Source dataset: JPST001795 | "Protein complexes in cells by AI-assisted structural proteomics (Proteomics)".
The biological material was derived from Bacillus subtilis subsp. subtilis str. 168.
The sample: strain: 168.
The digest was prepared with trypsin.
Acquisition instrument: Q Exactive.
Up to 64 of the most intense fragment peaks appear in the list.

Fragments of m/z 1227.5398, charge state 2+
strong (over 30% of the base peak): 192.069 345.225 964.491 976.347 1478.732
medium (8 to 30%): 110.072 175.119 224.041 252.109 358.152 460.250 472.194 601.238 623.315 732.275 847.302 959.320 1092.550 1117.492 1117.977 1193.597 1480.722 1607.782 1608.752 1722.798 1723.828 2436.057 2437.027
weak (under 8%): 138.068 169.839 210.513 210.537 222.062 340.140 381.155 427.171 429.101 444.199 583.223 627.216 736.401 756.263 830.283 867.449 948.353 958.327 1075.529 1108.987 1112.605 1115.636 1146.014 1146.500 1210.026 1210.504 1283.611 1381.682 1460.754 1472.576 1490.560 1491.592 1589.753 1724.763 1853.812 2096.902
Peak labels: 175.119 = y1, 345.225 = y3, 460.250 = y4, 623.315 = y5, 736.401 = y6, 867.449 = y7, 964.491 = y8, 1092.550 = y9, 1193.597 = y10, 1381.682 = y12, 1478.732 = y13, 1607.782 = y14, 1722.798 = y15, 1853.812 = y16, 2096.902 = y18, 1117.492 = y19 2+, 1146.014 = y20 2+, 358.152 = b3, 472.194 = b4, 601.238 = b5, 732.275 = b6, 847.302 = b7, 976.347 = b8, 1075.529 = y9-NH3, 1589.753 = y14-H2O, 1108.987 = y19-NH3 2+, 340.140 = b3-H2O, 583.223 = b5-H2O, 830.283 = b7-NH3, 958.327 = b8-H2O, 959.320 = b8-NH3, 1472.576 = b13-H2O, 444.199 = a4, 948.353 = a8, 252.109 = int HN, 381.155 = int HNE, 110.072 = Imm-H
Sequence: YGHNEMDEPSTTQPMLYDAVR, confident, 99%
Modified residues: none
Chemical formula: C104H156N28O37S2
Matched intensity: 71%
Bond coverage: 18 of 20
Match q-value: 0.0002
Measured neutral mass: 2453.065 Da
Residues the ladder does not order: S10-T11, A19-V20